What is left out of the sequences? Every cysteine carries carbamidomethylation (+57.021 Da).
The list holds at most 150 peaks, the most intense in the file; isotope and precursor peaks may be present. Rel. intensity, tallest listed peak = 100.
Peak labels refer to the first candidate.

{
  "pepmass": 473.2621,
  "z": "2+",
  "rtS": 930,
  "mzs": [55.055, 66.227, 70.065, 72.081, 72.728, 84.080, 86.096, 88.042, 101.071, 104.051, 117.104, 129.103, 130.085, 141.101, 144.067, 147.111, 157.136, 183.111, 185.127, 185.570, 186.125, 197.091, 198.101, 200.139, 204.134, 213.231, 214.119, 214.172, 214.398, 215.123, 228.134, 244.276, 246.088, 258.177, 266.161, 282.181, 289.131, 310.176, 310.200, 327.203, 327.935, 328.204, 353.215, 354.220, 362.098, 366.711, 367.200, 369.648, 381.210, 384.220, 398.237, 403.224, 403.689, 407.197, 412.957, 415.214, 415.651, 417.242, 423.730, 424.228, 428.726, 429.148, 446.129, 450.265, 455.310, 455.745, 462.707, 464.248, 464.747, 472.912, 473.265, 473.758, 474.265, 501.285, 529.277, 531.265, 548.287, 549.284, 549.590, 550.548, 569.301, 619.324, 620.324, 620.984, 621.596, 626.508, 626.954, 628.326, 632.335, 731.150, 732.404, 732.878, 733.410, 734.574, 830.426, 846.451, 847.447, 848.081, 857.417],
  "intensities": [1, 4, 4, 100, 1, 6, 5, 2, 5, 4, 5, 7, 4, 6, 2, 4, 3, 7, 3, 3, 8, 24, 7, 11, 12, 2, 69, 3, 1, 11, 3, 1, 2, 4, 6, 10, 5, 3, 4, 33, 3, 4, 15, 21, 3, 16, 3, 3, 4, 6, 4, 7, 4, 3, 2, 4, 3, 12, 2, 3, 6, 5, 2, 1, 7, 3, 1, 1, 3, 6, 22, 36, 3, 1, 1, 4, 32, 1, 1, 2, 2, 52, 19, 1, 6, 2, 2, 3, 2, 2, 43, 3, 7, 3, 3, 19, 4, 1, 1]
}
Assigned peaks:
* 72.081 = immonium V
* 214.119 = b2+
* 619.324 = y6+
* 732.404 = y7+
* 327.203 = b3+
* 548.287 = y5+
* 197.091 = b2-NH3+
* 473.265 = precursor++
* 846.451 = y8+
* 620.324 = y6+ iso1
* 366.711 = y7++
* 204.134 = y2+
* 417.242 = y4+
* 215.123 = b2+ iso1
* 200.139 = int. NL-CO
* 186.125 = a2+
* 733.410 = y7+ iso1
* 129.103 = y1-H2O+
* 84.080 = immonium K-NH3
* 86.096 = immonium L/I
* 398.237 = b4+
* 531.265 = y5-NH3+
* 381.210 = b4-NH3+
* 147.111 = y1+
* 328.204 = b3+ iso1
* 847.447 = y8+ iso1
* 415.214 = y8-NH3++
* 130.085 = y1-NH3+
* 104.051 = immonium M
* 310.176 = b3-NH3+
* 464.747 = precursor-NH3++
* 185.127 = int. LA
* 228.134 = int. NL
* 423.730 = y8++
* 501.285 = a5+
* 529.277 = b5+
Match: VNLAMNVGK (almost certain)
Modifications: none
Molecular formula: C40H72N12O12S
Explained intensity: 67%
Bonds covered: 7 of 8
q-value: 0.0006
Organism: Equus caballus
Observed mass: 944.510 Da
Stretches of unproven order: N6-V7

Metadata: The material is from Equus caballus. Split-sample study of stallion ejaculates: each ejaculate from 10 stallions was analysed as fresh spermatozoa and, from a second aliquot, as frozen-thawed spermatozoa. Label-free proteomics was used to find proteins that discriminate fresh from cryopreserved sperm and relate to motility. Sample conditions: material: spermatozoa; method: reversed-phase UHPLC, positive ESI, Q-TOF, auto MS/MS, label-free. Protein cleavage by trypsin. Fragmentation | CID.